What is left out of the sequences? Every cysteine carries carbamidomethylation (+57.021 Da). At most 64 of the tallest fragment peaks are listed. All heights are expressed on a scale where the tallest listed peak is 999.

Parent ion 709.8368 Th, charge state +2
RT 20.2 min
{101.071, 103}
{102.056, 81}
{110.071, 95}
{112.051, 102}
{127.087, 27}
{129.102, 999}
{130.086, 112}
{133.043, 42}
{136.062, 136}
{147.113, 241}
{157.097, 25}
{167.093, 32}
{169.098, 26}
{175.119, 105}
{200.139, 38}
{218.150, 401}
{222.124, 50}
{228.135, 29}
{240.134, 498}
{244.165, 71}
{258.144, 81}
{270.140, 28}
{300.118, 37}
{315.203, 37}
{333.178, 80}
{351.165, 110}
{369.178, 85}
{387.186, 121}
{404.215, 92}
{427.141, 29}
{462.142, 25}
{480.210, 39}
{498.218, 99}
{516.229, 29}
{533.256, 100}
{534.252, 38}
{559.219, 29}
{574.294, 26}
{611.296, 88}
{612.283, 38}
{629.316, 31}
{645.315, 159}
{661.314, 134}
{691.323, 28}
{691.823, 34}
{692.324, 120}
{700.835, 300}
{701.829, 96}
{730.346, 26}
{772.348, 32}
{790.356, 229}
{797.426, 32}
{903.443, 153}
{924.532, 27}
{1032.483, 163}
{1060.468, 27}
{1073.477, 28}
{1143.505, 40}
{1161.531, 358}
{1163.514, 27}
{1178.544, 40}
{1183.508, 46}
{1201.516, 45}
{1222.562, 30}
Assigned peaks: 147.113 = y1 +K, 218.150 = y2 +A, 333.178 = y3 +D, 404.215 = y4 +A, 533.256 = y5 +E, 661.314 = y6 +Q, 790.356 = y7 +E, 903.443 = y8 +L, 1032.483 = y9 +E, 1161.531 = y10 +E, 645.315 = y11^2+ +K, 258.144 = b2 +EK, 387.186 = b3 +E, 516.229 = b4 +E, 629.316 = b5 +L, 1201.516 = b10, 129.102 = y1-H2O, 130.086 = y1-NH3, 200.139 = y2-H2O, 772.348 = y7-H2O, 1143.505 = y10-H2O, 240.134 = b2-H2O, 369.178 = b3-H2O, 498.218 = b4-H2O, 611.296 = b5-H2O, 612.283 = b5-NH3, 1183.508 = b10-H2O, 102.056 = a1, 700.835 = prec-H2O^2+, 101.071 = imm. Q
Candidate sequences: {"EKEELEQEADAK": "99%"}
Modifications: none
Molecular formula: C58H95N15O26
Error: +1.3 ppm
Share of listed intensity explained: 75%
Bond coverage: 11 of 11
Neutral mass: 1417.659 Da
Order not fixed by the main ion series: none

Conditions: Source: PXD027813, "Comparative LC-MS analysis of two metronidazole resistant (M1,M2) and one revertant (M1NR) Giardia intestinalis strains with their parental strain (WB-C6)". The sample was taken from Giardia lamblia ATCC 50803. Sample conditions: material: trophozoite cells; medium: TYI-S-33; strain: WB-C6; genotype: parental, metronidazole sensitive. Digestion was done with trypsin. The fragmentation method was HCD, and the measurements were made on Q Exactive Plus.